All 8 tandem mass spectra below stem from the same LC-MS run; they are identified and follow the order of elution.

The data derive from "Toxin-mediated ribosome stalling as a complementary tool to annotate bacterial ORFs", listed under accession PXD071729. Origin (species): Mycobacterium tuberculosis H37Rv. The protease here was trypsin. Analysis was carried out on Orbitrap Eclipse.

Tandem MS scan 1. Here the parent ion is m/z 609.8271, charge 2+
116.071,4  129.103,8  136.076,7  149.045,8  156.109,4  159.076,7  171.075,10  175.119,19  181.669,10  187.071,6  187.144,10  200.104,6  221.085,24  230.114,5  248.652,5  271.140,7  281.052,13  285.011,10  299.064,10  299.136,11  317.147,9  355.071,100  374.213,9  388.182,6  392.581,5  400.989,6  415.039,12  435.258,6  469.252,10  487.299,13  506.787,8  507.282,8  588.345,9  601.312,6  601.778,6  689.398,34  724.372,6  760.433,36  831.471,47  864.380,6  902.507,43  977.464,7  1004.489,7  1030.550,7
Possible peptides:
1. STQAAATTLAQR - 99%
Identified fragments:
171.075 b2-H2O
175.119 y1
200.104 int(QA)
230.114 int(TQ)
271.140 int(QAA)
299.136 b3-H2O
317.147 b3
374.213 y3
388.182 b4
487.299 y4
506.787 y10-H2O++
507.282 y10-NH3++
588.345 y5
601.312 parent-NH3++
689.398 y6
760.433 y7
831.471 y8
902.507 y9
1030.550 y10

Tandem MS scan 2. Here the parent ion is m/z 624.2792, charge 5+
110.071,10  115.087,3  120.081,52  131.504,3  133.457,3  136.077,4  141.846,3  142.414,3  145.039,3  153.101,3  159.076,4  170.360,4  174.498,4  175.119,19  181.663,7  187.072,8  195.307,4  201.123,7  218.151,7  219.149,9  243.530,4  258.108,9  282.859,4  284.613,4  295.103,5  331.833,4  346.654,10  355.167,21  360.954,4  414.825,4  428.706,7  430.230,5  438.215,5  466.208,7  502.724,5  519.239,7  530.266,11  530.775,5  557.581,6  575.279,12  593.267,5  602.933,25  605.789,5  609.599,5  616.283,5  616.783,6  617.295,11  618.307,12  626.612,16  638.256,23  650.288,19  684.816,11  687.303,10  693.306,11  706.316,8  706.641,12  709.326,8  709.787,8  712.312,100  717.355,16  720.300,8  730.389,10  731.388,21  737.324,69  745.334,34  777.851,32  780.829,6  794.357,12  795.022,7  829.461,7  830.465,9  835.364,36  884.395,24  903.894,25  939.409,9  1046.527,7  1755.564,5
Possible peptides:
1. AAEHDNVFVGEAAHDGEHGDRADAAPTSDR - 99%
Identified fragments:
110.071 immonium H
115.087 a2
120.081 immonium F
159.076 int(GE-CO)
175.119 y1
187.072 int(GE)
258.108 int(GEA)
466.208 int(HDNV)
530.266 y10++
575.279 y5
602.933 y17+++
616.283 y12++
616.783 y12++ iso1
626.612 y18+++
638.256 b6
650.288 y19+++
684.816 y13++
693.306 y20+++
709.326 a7
712.312 y21+++
717.355 y7
720.300 b7-NH3
737.324 b7
745.334 y22+++
777.851 y15++
794.357 y23+++
835.364 y16++
884.395 b8
903.894 y17++
939.409 y18++

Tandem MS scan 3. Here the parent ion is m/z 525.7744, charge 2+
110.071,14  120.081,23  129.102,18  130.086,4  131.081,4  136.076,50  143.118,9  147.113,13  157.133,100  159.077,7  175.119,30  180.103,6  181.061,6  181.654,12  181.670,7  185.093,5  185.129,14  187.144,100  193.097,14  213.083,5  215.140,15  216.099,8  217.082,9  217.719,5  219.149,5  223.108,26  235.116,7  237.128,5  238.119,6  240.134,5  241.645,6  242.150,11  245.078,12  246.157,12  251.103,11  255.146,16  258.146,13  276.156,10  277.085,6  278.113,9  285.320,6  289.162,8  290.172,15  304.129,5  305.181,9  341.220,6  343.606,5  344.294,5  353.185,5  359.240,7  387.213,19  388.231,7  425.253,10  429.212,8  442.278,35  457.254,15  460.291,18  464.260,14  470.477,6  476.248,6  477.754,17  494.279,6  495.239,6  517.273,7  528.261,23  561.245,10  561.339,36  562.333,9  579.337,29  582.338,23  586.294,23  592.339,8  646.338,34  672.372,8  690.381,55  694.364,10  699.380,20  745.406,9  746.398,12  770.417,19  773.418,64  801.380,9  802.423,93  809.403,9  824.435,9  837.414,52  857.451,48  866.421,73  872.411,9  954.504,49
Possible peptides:
1. AIGYGM[Oxidation]PGIR - 99%
Identified fragments:
136.076 immonium Y
157.133 a2
175.119 y1
185.129 b2
242.150 b3
278.113 int(GYG)
425.253 y4-NH3
442.278 y4
582.338 y6-CH4SO
646.338 y6
745.406 y7-CH4SO
802.423 y8-CH4SO
809.403 y7
866.421 y8
Looks chimeric with: TLM[Oxidation]ETTLAR (2+, m/z 526.28): b2 215.140, y2 246.157, y3 359.240, y4 460.291, y5 561.339, y6 690.381, y7 837.414

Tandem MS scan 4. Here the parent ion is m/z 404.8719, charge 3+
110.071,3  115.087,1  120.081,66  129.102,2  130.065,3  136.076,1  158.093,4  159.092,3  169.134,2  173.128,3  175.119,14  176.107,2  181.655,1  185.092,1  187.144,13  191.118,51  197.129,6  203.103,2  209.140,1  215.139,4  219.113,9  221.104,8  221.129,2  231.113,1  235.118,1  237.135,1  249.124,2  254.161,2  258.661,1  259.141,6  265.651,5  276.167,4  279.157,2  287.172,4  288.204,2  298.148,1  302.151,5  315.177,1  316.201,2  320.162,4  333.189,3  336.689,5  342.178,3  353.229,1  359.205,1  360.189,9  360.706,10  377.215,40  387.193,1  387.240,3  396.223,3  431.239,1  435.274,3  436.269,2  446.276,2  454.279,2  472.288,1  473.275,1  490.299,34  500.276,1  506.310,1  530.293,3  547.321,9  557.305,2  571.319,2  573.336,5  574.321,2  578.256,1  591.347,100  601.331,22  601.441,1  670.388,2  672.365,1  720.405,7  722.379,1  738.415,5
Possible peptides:
1. FSAGYNLSPTR - 85%
2. anything else - 15%
Identified fragments:
120.081 immonium F
136.076 immonium Y
158.093 y1-NH3
175.119 y1
259.141 y2-NH3
276.167 y2
287.172 y5++
573.336 y5

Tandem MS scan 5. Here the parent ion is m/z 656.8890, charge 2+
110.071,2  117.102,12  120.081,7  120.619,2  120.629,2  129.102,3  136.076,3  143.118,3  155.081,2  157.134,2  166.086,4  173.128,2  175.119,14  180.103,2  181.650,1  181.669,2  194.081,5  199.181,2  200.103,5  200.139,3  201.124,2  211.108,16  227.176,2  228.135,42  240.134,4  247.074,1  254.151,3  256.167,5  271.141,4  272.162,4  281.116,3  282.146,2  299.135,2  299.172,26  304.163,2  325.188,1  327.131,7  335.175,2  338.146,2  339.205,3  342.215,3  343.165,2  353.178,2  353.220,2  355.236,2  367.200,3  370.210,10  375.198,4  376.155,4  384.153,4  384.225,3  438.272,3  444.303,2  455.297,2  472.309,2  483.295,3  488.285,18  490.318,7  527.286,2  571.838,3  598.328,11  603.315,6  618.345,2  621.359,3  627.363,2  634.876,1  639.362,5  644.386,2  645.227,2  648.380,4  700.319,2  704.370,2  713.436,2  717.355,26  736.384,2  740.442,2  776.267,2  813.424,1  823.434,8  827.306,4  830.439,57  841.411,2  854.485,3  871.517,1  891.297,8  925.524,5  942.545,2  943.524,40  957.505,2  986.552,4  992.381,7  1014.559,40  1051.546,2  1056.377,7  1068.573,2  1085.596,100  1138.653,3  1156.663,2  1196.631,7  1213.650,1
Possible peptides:
1. GLTVANLAELRR - 90%
Identified fragments:
143.118 a2
175.119 y1
254.151 b3-H2O
272.162 b3
353.220 b4-H2O
444.303 y3
571.838 y10++
627.363 y5-NH3
644.386 y5
648.380 parent-NH3++
740.442 b8
854.485 y7-NH3
871.517 y7
925.524 y8-NH3
942.545 y8
1138.653 b11
Looks chimeric with: VQAAIINDLAER (2+, m/z 656.87): b2 228.135, b3 299.172, y2 304.163, b4 370.210, y3 375.198, b5 483.295, y4 488.285, y5 603.315, y6 717.355, y7 830.439, y8 943.524, y9 1014.559, y10 1085.596

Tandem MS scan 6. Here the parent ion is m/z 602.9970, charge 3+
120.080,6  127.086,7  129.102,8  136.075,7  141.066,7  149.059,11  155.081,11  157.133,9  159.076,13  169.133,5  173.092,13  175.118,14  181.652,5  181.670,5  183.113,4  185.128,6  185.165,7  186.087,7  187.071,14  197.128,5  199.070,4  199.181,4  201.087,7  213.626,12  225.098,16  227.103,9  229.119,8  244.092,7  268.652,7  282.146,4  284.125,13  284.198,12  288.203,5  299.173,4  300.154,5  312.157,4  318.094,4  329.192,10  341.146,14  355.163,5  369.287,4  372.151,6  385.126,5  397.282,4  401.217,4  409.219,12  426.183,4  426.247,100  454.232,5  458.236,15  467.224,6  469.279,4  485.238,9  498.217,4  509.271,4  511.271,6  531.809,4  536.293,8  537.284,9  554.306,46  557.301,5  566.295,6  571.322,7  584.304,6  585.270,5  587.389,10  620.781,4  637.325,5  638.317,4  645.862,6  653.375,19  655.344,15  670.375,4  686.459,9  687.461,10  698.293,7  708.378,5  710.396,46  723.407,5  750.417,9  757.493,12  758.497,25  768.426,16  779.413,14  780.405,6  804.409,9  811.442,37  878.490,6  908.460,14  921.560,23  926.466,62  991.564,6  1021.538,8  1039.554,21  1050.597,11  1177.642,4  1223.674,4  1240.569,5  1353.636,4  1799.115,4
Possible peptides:
1. GEGQLVAIIDTGVQPGPR - 99%
Identified fragments:
127.086 int(PG-CO)
155.081 int(PG)
157.133 int(AI-CO)
159.076 a2
175.118 y1
185.128 int(AI)
186.087 int(GQ)
187.071 b2
213.626 y4++
229.119 int(ID)
244.092 b3
284.198 int(LVA)
299.173 int(GQL)
329.192 y3
372.151 b4
397.282 int(LVAI)
409.219 y4-NH3
426.247 y4
467.224 b5-H2O
485.238 b5
511.271 y10-H2O++
537.284 y5-NH3
554.306 y5
566.295 b6-H2O
584.304 b6
637.325 b7-H2O
638.317 b7-NH3
653.375 y6
655.344 b7
710.396 y7
750.417 b8-H2O
768.426 b8
811.442 y8
908.460 y9-H2O
926.466 y9
1021.538 y10-H2O
1039.554 y10
1223.674 y12

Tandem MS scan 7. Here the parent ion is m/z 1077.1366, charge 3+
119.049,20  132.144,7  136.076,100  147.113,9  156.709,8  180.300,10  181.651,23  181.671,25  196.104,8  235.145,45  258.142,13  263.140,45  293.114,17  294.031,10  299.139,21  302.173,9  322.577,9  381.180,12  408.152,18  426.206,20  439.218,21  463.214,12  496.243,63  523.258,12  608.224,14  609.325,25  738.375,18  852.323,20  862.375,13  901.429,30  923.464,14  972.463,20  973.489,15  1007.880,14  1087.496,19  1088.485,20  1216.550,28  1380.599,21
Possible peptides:
1. VYYPAPYM[Oxidation]TNDNLEYYEDAYEIGYEK - 90%
Identified fragments:
136.076 immonium Y
147.113 y1
235.145 a2
258.142 y2-H2O
263.140 b2
293.114 int(EY)
426.206 b3
439.218 y3
496.243 y4
523.258 b4
609.325 y5
738.375 y6
901.429 y7
972.463 y8
1087.496 y9
1216.550 b10

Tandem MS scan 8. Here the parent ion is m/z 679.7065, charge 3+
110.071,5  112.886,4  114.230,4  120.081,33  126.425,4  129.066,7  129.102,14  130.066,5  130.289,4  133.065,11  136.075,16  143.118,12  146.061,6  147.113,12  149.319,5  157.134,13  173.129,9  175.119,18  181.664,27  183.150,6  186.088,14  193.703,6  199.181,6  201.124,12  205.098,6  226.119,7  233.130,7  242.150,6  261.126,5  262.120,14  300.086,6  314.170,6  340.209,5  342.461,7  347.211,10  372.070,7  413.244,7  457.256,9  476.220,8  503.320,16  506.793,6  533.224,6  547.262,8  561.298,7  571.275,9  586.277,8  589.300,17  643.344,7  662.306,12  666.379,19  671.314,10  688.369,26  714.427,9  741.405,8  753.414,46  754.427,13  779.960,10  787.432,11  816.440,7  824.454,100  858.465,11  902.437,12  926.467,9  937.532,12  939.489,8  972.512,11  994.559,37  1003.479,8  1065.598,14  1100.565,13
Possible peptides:
1. FGGIDVVVANAGIASYGSVLK - 99%
Identified fragments:
120.081 immonium F
129.066 int(AG)
129.102 y1-H2O
136.075 immonium Y
147.113 y1
186.088 int(AN)
205.098 b2
242.150 int(AGI)
262.120 b3
314.170 int(DVV)
413.244 int(DVVV)
503.320 y5
589.300 b6
666.379 y6
688.369 b7
753.414 y7
787.432 b8
824.454 y8
858.465 b9
937.532 y9
972.512 b10
994.559 y10
1065.598 y11
1100.565 b12